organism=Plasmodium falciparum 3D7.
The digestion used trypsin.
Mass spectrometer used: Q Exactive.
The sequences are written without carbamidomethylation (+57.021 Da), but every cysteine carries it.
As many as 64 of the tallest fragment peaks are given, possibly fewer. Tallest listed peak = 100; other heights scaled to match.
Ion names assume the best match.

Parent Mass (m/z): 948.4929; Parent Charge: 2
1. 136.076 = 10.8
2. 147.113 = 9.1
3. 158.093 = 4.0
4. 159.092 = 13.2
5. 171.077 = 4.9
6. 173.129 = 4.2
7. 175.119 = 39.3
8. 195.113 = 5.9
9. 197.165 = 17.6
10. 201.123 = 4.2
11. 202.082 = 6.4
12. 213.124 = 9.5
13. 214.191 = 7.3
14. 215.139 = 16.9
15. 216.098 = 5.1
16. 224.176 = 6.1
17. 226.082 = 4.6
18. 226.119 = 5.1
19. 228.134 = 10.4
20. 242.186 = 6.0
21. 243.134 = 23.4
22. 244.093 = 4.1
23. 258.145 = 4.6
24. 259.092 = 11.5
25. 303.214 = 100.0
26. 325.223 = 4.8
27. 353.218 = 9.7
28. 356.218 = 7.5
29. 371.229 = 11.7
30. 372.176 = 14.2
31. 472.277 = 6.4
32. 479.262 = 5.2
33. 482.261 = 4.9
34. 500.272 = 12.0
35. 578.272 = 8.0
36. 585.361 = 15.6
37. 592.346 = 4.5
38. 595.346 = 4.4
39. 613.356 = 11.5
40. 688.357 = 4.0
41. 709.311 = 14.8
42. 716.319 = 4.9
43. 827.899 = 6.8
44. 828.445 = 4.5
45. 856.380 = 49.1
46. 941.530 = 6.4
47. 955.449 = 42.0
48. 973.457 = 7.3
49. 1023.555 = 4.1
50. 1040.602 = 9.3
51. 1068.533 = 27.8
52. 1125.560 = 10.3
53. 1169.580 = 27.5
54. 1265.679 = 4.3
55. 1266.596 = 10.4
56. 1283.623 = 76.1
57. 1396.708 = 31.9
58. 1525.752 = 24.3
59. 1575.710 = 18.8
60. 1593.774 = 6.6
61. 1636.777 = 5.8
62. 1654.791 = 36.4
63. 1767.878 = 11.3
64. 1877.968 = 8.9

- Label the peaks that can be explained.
  - 158.093: y(1)-NH3
- 175.119: y(1)
- 214.191: a(2)
- 215.139: internal TL
- 216.098: internal NT
- 224.176: b(2)-H2O
- 228.134: internal IN
- 242.186: b(2)
- 243.134: internal IE
- 259.092: internal EE
- 303.214: y(2)
- 353.218: b(3)-H2O
- 371.229: b(3)
- 372.176: internal IEE
- 472.277: a(4)
- 482.261: b(4)-H2O
- 500.272: b(4)
- 578.272: y(4)
- 585.361: a(5)
- 595.346: b(5)-H2O
- 613.356: b(5)
- 709.311: y(5)
- 827.899: y(13)^2
- 828.445: b(7)
- 856.380: y(6)
- 941.530: b(8)
- 955.449: y(7)
- 1040.602: b(9)
- 1068.533: y(8)
- 1169.580: y(9)
- 1266.596: y(10)-NH3
- 1283.623: y(10)
- 1396.708: y(11)
- 1525.752: y(12)
- 1593.774: b(13)
- 1636.777: y(13)-H2O
- 1654.791: y(13)
- 1767.878: y(14)

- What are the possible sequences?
  #1 KIEEINTLVFMCDKR: 99%

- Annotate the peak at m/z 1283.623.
  The peak at m/z 1283.623 comes from y(10), that is, the last 10 residues (NTLVFMCDKR), charge 1+.

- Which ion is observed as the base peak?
  That peak, m/z 303.214, is y(2): the last 2 residues (KR), charge 1+.

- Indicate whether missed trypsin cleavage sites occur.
  The missed-cleavage count is 2, with no cut after K1 and K14.